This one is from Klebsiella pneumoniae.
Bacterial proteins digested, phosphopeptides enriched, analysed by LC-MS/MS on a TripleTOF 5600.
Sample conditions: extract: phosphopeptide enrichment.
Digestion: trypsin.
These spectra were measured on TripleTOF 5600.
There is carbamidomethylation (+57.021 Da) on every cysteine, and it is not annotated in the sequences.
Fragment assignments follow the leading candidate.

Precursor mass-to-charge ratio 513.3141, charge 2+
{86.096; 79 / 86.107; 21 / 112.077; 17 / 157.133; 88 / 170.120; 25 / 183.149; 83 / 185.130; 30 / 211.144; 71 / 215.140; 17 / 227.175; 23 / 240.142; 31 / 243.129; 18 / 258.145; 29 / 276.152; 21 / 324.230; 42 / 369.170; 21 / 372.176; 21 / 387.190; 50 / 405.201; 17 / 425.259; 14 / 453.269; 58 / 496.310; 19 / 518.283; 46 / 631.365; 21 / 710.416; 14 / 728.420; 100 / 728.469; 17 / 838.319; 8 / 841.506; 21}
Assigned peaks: 276.152: y2; 405.201: y3; 518.283: y4; 631.365: y5; 728.420: y6; 841.506: y7; 185.130: b2; 258.145: y2-H2O; 387.190: y3-H2O; 710.416: y6-H2O; 157.133: a2; 183.149: int. LP-CO; 211.144: int. LP; 227.175: int. LL; 324.230: int. LLP; 372.176: int. LEE; 453.269: int. PLLE; 86.096: imm(L/I)
Interpretation: ALLPLLEEK
Probability: 0.99
PTMs: none
Precursor error: -3.1 ppm
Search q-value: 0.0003